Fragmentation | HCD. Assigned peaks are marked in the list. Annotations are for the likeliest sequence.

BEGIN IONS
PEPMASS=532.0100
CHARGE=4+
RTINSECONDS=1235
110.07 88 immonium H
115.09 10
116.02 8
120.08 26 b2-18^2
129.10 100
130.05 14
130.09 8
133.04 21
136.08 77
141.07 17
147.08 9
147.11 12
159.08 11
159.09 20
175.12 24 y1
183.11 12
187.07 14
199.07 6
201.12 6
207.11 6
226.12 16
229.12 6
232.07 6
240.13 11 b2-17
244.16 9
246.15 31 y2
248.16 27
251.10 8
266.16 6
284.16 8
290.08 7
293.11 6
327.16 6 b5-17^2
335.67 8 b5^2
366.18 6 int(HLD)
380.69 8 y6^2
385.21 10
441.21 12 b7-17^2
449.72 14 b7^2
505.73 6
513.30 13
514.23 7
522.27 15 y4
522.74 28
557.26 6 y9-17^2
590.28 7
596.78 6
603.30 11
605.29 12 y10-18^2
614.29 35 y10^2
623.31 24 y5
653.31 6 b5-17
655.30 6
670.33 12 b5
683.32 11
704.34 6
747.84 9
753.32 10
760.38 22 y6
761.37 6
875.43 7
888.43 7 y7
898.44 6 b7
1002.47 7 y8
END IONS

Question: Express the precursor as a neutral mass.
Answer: First m/z − 1.00728, then × 4: 2124.011 Da.

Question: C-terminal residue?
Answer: Arginine (R).

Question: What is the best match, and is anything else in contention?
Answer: KQFEHLDPQNQHTFEAR
Probability correct: 99%

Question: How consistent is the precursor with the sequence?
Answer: That is an error of -1.3 ppm, since the calculated m/z is 532.0107.